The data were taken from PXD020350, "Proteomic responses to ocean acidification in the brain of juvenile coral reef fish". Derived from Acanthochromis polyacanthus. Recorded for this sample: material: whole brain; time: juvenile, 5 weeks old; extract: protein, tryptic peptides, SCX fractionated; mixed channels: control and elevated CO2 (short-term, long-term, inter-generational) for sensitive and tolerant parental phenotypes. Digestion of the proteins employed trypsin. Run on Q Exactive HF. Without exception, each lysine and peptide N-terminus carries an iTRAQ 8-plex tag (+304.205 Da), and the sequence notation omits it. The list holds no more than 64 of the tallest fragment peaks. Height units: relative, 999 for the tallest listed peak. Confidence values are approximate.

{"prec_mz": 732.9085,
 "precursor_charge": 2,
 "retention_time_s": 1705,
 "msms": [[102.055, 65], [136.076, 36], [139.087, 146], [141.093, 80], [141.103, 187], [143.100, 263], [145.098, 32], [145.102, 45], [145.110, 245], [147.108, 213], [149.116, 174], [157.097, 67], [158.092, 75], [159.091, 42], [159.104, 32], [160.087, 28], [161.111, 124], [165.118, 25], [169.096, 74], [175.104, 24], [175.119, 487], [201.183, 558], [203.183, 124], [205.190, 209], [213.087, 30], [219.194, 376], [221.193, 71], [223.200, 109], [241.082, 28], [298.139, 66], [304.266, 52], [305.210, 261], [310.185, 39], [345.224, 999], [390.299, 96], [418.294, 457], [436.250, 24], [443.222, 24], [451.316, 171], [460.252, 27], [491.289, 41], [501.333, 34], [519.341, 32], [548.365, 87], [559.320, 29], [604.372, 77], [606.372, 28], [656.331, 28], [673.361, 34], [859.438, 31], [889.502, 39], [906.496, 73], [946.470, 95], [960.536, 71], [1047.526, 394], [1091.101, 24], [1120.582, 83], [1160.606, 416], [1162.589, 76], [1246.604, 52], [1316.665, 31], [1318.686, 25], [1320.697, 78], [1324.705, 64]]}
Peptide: ITSWNVDGLR
Chance of being right: 99%
Chemical formula: C58[13C]7H105N18[15N]O19; Mass error: -1.0 ppm; Matched intensity: 46%; Backbone bonds with an ion: 8 of 9; Neutral mass: 1463.802 Da
Explained peaks: 345.224 y3 | 175.119 y1 | 418.294 b1 | 1160.606 b8-NH3 | 1047.526 y9 | 305.210 intact tag | 390.299 a1 | 946.470 y8 | 1120.582 b7 | 158.092 y1-NH3 | 906.496 b5 | 159.091 W immonium | 673.361 y6 | 501.333 b2-H2O | 519.341 b2 | 859.438 y7 | 559.320 y5 | 656.331 y6-NH3 | 606.372 b3 | 460.252 y4 | 443.222 y4-NH3